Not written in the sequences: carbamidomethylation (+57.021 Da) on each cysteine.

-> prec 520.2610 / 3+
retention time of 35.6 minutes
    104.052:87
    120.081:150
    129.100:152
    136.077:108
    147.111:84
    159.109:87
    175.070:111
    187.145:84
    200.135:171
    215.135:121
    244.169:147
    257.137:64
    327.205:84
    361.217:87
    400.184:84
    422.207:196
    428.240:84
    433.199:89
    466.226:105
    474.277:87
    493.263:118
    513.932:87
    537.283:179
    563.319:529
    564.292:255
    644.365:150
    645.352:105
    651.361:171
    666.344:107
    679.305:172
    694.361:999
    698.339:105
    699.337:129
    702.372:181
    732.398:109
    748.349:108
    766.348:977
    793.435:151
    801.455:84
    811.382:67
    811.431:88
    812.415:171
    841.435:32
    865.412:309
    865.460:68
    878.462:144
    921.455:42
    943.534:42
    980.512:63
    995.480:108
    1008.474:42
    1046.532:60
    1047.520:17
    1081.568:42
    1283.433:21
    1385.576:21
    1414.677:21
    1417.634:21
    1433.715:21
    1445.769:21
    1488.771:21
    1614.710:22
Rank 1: KGTLYMVSDAAGSMK, probability 0.99
Precursor error: +5.2 ppm
Matched intensity: 49%
Bond coverage: 7 of 14
Observed mass: 1557.761 Da
Residues the ladder does not order: K1-Y5, G12-M14
Peak assignments: 147.111 y1, 422.207 y4, 564.292 y6, 679.305 y7, 766.348 y8, 865.412 y9, 433.199 y9^2, 563.319 b5, 694.361 b6, 793.435 b7, 995.480 b9, 104.052 immonium M, 136.077 immonium Y

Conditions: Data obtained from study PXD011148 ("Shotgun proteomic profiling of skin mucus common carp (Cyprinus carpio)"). The specimen is from Cyprinus carpio. Mucus solubilized in urea/thiourea/CHAPS lysis buffer, sonicated; 1D SDS-PAGE, silver staining, in-gel trypsin digestion; nano-LC on a 25 cm PepMap C18 column, TripleTOF 5600+ with IDA library runs and SWATH quantification. Sample details: material: skin mucus; treatment: non-exposed control; group: non-exposed control. Digestion enzyme: trypsin. Measurements were performed with TripleTOF 5600 as the instrument.